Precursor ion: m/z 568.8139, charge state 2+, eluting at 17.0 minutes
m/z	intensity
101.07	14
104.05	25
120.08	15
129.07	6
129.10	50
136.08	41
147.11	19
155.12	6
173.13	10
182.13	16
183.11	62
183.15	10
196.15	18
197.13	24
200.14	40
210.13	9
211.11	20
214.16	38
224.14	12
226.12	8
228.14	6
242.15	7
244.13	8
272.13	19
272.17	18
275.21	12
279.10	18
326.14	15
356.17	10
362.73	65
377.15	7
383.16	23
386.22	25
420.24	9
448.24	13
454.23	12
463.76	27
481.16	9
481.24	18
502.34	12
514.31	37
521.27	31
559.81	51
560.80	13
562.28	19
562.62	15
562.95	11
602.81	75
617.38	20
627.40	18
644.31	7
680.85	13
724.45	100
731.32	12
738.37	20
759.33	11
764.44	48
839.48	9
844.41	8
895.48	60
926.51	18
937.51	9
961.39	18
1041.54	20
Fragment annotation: 147.11 [y1 +K], 275.21 [y2 +K], 502.34 [y4 +NL], 764.44 [y6 +FD], 895.48 [y7 +M], 448.24 [y7++], 242.15 [b2 +QI], 129.10 [y1-H2O], 224.14 [b2-H2O], 356.17 [b3-NH3], 731.32 [b6-H2O], 844.41 [b7-H2O], 101.07 [a1], 214.16 [a2], 559.81 [parent-H2O++], 377.15 [internal FDN], 104.05 [M immonium], 120.08 [F immonium]
Putative peptide: QIMFDNLKK, probability 99%
Modifications: none; Error: +6.4 ppm; Taxon: Acididesulfobacillus acetoxydans; Measured neutral mass: 1135.613 Da; Order taken from the database: Q1-I2, F4-D5, N6-L7
Further peaks fit a co-eluting peptide: QVDGVYDSDPLKNPR (3+), giving 228.14 [b2], 272.17 [y2], 386.22 [y3], 514.31 [y4], 627.40 [y5], 724.45 [y6], 839.48 [y7], 926.51 [y8], 1041.54 [y9]

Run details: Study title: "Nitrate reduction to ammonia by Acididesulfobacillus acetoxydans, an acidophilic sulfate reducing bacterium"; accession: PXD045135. Species sampled: Acididesulfobacillus acetoxydans. Sample details: strain: DSM 29876; material: cells; medium: anoxic basal medium with glycerol and yeast extract; time: mid-exponential phase; treatment: nitrate as electron acceptor (20 mM nitrate). Protease used: trypsin. The mass spectrometer used was Orbitrap Exploris 480, with HCD as the fragmentation method.